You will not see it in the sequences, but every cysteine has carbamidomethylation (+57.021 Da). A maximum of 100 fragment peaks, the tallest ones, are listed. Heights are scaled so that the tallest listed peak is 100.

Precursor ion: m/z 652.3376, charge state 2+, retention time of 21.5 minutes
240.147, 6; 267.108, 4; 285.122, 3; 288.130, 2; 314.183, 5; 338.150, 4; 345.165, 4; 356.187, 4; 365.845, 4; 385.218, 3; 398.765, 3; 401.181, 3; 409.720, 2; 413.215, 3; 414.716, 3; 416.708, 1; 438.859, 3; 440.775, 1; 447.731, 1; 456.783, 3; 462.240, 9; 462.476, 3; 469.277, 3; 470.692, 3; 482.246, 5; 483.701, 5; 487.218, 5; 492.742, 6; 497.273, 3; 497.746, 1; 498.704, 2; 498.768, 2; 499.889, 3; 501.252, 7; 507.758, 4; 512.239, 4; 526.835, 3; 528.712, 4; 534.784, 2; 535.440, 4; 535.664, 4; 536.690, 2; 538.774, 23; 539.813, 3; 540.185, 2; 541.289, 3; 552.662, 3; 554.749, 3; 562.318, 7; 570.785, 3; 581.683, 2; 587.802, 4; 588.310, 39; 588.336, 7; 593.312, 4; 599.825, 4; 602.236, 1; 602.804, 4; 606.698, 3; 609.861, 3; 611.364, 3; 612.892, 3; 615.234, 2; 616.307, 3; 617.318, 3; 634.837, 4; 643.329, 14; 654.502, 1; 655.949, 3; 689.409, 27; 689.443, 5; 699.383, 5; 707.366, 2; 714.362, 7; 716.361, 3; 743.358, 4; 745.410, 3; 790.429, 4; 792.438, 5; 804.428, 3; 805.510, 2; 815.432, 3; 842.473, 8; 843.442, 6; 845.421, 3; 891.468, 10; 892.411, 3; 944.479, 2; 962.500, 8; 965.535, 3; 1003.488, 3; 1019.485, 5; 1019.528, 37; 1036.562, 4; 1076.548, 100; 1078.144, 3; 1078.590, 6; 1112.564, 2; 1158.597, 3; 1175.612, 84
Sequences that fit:
1. GAVGGASDKVTWR (0.99)
Modified residues: none
Theoretical neutral mass: 1302.6680 Da
Precursor error: -5.7 ppm
Protein's organism: Caulobacter vibrioides
Residues the ladder does not order: G1-A2, T11-R13
Annotation:
* 385.218 = a6
* 413.215 = b6
* 462.240 = y3
* 501.252 = y9-H2O 2+
* 538.774 = y10 2+
* 588.310 = y11 2+
* 643.329 = prec-H2O 2+
* 689.409 = y5
* 743.358 = b9
* 804.428 = y6
* 891.468 = y7
* 944.479 = y8-H2O
* 962.500 = y8
* 1019.528 = y9
* 1076.548 = y10
* 1158.597 = y11-NH3
* 1175.612 = y11

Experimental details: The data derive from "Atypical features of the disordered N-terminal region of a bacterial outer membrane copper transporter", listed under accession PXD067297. Sample source (organism): Caulobacter vibrioides NA1000. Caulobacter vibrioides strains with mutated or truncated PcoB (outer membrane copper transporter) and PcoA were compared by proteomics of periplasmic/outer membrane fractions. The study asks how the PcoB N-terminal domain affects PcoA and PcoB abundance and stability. Sample details: strain: NA1000; medium: PYE. The digestion used trypsin. Analysis was carried out on timsTOF Pro.